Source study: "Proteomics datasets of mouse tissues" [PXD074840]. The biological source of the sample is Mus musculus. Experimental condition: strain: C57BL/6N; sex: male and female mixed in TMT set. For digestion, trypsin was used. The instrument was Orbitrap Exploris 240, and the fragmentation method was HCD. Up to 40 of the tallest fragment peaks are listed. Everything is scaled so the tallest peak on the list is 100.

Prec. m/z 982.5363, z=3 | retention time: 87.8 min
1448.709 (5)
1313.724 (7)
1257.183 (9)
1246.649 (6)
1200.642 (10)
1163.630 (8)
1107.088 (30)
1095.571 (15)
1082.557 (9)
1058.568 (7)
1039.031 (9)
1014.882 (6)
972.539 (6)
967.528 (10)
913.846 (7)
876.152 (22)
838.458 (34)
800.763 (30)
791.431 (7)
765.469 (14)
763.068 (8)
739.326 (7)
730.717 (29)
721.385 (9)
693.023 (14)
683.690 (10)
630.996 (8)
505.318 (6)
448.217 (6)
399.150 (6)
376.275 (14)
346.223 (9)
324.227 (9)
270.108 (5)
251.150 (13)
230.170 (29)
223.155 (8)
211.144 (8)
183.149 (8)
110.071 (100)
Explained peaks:
739.326 → b4
448.217 → b5^2 +R
1039.031 → b13^2
1095.571 → b14^2 +L
1200.642 → b16^2 +PI
1257.183 → b17^2 +I
1313.724 → b18^2 +L
230.170 → cleaved tag
Peptide candidates:
1) (tmt)-FC(cam)SDRPSEVPEK(tmt)WLPIILLTS: favoured, 80%
Neutral mass: 2944.587 Da